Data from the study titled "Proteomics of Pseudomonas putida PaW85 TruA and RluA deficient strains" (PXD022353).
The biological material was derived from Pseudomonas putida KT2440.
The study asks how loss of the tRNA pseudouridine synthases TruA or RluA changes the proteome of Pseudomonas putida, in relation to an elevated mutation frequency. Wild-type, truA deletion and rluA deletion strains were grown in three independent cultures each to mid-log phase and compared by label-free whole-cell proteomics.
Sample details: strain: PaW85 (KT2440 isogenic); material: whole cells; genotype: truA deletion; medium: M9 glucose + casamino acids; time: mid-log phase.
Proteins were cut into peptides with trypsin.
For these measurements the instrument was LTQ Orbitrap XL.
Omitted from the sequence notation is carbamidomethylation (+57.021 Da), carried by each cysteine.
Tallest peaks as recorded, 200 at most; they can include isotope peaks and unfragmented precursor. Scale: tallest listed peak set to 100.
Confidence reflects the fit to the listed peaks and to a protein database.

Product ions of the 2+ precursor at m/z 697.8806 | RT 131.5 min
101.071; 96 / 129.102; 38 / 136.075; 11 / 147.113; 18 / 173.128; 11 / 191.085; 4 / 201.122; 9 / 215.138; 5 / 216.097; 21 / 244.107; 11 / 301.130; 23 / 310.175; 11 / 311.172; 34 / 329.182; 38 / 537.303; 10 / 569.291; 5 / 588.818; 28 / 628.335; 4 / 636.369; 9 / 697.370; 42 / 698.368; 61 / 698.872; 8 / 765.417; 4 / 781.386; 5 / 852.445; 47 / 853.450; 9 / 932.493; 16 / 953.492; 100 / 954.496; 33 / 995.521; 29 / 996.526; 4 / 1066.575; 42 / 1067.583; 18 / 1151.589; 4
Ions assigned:
m/z 147.11: y1 +K
m/z 310.18: y2 +Y
m/z 537.30: y4 +NL
m/z 636.37: y5 +V
m/z 765.42: y6 +E
m/z 852.45: y7 +S
m/z 953.49: y8 +T
m/z 1066.58: y9 +L
m/z 201.12: b2 +LS
m/z 329.18: b3 +Q
m/z 129.10: y1-H2O
m/z 588.82: y10-H2O²⁺
m/z 311.17: b3-H2O
m/z 173.13: a2
m/z 215.14: internal LT
m/z 216.10: internal SQ
m/z 101.07: imm(Q)
m/z 136.08: imm(Y)
m/z 853.45: y7 M+1
m/z 954.50: y8 M+1
m/z 1067.58: y9 M+1
Suggested sequence: LSQLTSEVNLYK
Confidence: firm, 99%
Monoisotopic mass: 1393.7453 Da
Precursor error: +1.0 ppm
Share of listed intensity explained: 73%
Backbone bonds with an ion: 9 of 11
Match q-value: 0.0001
Protein: Probable efflux pump outer membrane protein TtgC (ttgC, Q88N32)
Taxon: Pseudomonas putida
Neutral mass: 1393.747 Da